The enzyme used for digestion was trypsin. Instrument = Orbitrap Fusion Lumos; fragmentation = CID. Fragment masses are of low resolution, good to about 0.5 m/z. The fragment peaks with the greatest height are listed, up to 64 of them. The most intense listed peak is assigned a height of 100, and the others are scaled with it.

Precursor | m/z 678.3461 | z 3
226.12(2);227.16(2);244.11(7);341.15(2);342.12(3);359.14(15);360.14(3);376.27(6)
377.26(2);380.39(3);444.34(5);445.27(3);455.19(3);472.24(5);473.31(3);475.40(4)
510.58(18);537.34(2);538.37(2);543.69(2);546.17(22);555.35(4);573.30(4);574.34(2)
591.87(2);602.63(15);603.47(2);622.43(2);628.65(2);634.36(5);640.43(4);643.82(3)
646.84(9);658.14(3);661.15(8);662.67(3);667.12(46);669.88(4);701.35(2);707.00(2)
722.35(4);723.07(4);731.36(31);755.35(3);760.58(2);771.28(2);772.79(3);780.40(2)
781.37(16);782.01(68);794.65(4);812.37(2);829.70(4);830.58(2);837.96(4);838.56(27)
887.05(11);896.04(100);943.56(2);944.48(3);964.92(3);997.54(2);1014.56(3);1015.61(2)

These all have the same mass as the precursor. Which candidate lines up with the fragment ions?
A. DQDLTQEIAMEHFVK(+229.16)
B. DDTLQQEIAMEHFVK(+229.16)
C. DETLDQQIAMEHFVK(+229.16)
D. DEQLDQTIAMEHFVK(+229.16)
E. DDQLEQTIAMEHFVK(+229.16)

A; DQDLTQEIAMEHFVK(+229.16). How many b and y ions does each candidate match? 21 for A, 18 for B, 13 for C, 12 for D and 16 for E.

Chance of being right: 99%
Annotation: 244.11 (b2), 342.12 (b3-NH3), 359.14 (b3), 360.14 (b3 isotope), 376.27 (y1), 377.26 (y1 isotope), 455.19 (b4-NH3), 472.24 (b4), 475.40 (y2), 510.58 (y6++), 546.17 (y7++), 555.35 (b5-H2O), 573.30 (b5), 602.63 (y8++), 622.43 (y3), 667.12 (y9++), 701.35 (b6), 731.36 (y10++), 781.37 (y11++), 837.96 (y12++), 943.56 (b8), 1014.56 (b9), 1015.61 (b9 isotope)